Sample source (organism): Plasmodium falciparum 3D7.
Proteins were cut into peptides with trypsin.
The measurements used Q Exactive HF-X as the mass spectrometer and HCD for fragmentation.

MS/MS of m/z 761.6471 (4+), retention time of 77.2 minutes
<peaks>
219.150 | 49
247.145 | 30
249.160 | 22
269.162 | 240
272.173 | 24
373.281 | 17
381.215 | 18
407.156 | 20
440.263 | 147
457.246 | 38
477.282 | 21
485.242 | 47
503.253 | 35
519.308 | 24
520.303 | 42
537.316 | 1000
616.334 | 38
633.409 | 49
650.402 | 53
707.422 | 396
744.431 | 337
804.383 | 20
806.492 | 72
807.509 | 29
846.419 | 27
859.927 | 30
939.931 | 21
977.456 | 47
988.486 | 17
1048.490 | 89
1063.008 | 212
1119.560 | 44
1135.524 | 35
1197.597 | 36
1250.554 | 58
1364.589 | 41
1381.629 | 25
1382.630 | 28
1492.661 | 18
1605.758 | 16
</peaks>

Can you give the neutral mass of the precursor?
With 1.00728 as the proton mass, (m/z − 1.00728) × 4 = 3042.559 Da.

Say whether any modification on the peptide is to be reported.
No modifications to list.

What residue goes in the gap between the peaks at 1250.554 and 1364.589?
Taking the difference yields 114.035, in agreement with asparagine (N), residue mass 114.043.

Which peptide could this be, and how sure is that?
VFQGEREMASDNKLLGSFDLVGIPPAPR [0.99]

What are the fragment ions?
- y2 +PR, 272.17
- y4 +PA, 440.26
- y5 +P, 537.32
- y5++, 269.16
- y6 +I, 650.40
- y7 +G, 707.42
- y8 +V, 806.49
- b2 +VF, 247.15
- b7, 846.42
- b8 +M, 977.46
- b9 +A, 1048.49
- b10 +S, 1135.52
- b11 +D, 1250.55
- b12 +N, 1364.59
- b15++ +KLL, 859.93
- b19++, 1063.01
- b20++ +L, 1119.56
- b22++ +VG, 1197.60
- a2, 219.15
- GSFD internal, 407.16

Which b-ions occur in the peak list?
b2, b7, b8, b9, b10, b11, b12, b15, b19, b20 and b22.

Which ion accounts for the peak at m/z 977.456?
m/z 977.456 is b8: the first 8 residues (VFQGEREM), charge 1+.

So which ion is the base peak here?
m/z 537.316 corresponds to y5, i.e. the last 5 residues (PPAPR), charge 1+.

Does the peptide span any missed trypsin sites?
Total missed: 2 (after R6 and K13).